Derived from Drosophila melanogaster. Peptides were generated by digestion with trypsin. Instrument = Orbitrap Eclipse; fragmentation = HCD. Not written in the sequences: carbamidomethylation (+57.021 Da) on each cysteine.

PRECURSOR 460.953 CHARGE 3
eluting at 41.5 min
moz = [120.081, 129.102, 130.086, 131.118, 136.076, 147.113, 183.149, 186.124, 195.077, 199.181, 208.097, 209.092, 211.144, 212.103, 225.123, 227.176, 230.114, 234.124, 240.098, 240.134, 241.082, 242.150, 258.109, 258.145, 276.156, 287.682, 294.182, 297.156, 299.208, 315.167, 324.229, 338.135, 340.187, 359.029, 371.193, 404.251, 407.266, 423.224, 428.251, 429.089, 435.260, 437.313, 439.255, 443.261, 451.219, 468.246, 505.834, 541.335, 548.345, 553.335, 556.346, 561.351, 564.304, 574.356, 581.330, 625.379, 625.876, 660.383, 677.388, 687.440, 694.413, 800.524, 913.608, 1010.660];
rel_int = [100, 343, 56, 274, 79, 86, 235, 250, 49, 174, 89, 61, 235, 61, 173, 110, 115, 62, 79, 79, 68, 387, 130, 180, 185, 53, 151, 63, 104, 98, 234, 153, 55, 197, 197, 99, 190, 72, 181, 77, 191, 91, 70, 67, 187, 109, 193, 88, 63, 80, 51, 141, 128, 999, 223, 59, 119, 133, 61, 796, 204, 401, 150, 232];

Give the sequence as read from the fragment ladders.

The precursor, m/z 460.953 with charge state 3+, has neutral mass 1379.837 Da.

y series, read from the C-terminus, beginning at water plus a proton (19.018):
y1 147.113: +128.095 = K
y2 276.156: +129.043 = E
y3 404.251: +128.095 = K
y5 574.356: +170.105 = tentatively A + V, or G + L/I, order unknown
y6 687.440: +113.084 = L/I
y7 800.524: +113.084 = L/I
y8 913.608: +113.084 = L/I
y9 1010.660: +97.052 = P
Taking the last y ion from MH+ leaves 370.18 = a stretch that the mass alone does not identify

b series (read from the N-terminus; start 1.007, a proton):
b2 242.150: +241.143 = tentatively L/I + Q, order unknown
b3 371.193: +129.043 = E
b4 468.246: +97.053 = P
b5 581.330: +113.084 = L/I
b6 694.413: +113.083 = L/I

That gives (241.143 Da)EPLLL(170.105 Da)KEK; these steps do not settle the rest. I and L are not distinguished.

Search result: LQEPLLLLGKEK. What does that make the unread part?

LQ accounts for the 241.143 gap (calc. 241.143).
LG accounts for the 170.105 gap (calc. 170.106).
The peptide's calculated mass is 1379.839 Da.

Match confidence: 99%
Labelled peaks: 147.11 y1 | 276.16 y2 | 404.25 y3 | 574.36 y5 | 287.68 y5 2+ | 687.44 y6 | 800.52 y7 | 913.61 y8 | 1010.66 y9 | 505.83 y9 2+ | 242.15 b2 | 371.19 b3 | 468.25 b4 | 581.33 b5 | 694.41 b6 | 129.10 y1-H2O | 130.09 y1-NH3 | 258.15 y2-H2O | 443.26 y4-H2O | 556.35 y5-H2O | 561.35 y10-H2O 2+ | 625.38 y11-H2O 2+ | 625.88 y11-NH3 2+ | 225.12 b2-NH3 | 451.22 b4-NH3 | 564.30 b5-NH3 | 677.39 b6-NH3 | 553.34 a5 | 183.15 internal PL-CO | 186.12 internal GK | 199.18 internal LL-CO | 211.14 internal PL | 227.18 internal LL | 230.11 internal QE-CO | 240.10 internal QE-H2O | 258.11 internal QE | 297.16 internal GKE-H2O | 299.21 internal LGK | 315.17 internal GKE | 324.23 internal PLL | 340.19 internal EPL | 428.25 internal LGKE | 437.31 internal PLLL